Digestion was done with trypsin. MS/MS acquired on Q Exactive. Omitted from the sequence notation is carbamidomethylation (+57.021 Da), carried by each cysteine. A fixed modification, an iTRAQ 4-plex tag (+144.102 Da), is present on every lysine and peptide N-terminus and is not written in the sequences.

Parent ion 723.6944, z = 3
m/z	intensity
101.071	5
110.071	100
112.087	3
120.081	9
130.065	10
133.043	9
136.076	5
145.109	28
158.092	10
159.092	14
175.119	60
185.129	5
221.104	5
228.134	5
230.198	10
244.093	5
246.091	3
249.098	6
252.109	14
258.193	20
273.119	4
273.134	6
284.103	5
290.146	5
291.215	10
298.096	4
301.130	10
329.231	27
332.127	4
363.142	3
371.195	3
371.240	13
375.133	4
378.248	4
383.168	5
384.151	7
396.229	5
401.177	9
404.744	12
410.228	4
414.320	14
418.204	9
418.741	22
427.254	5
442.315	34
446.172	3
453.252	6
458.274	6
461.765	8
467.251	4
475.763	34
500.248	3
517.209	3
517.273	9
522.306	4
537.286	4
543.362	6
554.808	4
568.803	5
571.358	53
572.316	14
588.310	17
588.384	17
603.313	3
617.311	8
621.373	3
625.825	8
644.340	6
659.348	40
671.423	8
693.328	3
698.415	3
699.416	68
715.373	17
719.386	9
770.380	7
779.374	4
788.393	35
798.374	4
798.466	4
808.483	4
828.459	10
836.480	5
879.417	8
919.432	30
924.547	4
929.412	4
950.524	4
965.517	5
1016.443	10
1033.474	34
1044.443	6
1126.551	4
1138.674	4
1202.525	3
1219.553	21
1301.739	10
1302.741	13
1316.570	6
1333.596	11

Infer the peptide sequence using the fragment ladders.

Precursor m/z = 723.6944, charge = 3+, neutral mass = 2168.061 Da.

In the y series, reading runs from the C-terminus and begins at water plus a proton (19.018):
y1 175.119: +156.101 = R
y2 290.146: +115.027 = D
y3 418.204: +128.058 = Q
y4 517.273: +99.069 = V
y5 588.310: +71.037 = A
y6 659.348: +71.038 = A
y7 788.393: +129.045 = E
y8 919.432: +131.039 = M
y9 1033.474: +114.042 = N
y10 1219.553: +186.079 = W
y11 1333.596: +114.043 = N
MH+ minus the last y ion: 835.47 = residues left unassigned

We read the b series from the N-terminus, starting from a proton (1.007):
b1 258.193: +257.186 = L/I with the terminal +144.10
b2 329.231: +71.038 = A
b3 442.315: +113.084 = L/I
b4 571.358: +129.043 = E
b5 699.416: +128.058 = Q
b6 836.480: +137.064 = H
b7 950.524: +114.044 = N

The peptide LALEQHNWNMEAAVQDR is the match, with a theoretical mass of 2168.055 Da. The steps do not tell L from I, so the letters chosen there are not shown by the ladders.

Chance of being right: 99%
Ion assignments: 110.07 Imm-H, 699.42 b5+, 175.12 y1+, 571.36 b4+, 659.35 y6+, 788.39 y7+, 442.32 b3+, 1033.47 y9+, 475.76 b7++, 919.43 y8+, 145.11 cleaved tag, 329.23 b2+, 418.74 b6++, 1219.55 y10+, 258.19 b1+, 588.31 y5+, 414.32 a3+, 159.09 Imm-W, 252.11 int(HN), 1333.60 y11+, 230.20 a1+, 158.09 y1-NH3+, 301.13 int(NW), 1016.44 y9-NH3+, 401.18 y3-NH3+, 517.27 y4+, 418.20 y3+, 671.42 a5+, 625.83 b9++, 617.31 b9-NH3++, 770.38 y7-H2O+, 543.36 a4+, 273.13 int(NW-CO), 1316.57 y11-NH3+, 290.15 y2+, 836.48 b6+, 568.80 b8++, 228.13 int(VQ), 185.13 int(AL), 101.07 Imm-Q, 244.09 int(QD), 467.25 b7-NH3++, 410.23 b6-NH3++, 332.13 int(MEA), 375.13 int(NME), 950.52 b7+, 808.48 a6+, 273.12 y2-NH3+, 500.25 y4-NH3+, 1202.53 y10-NH3+, 446.17 int(NMEA), 112.09 Imm-R-NH3, 371.20 int(LEQ), 246.09 int(NM)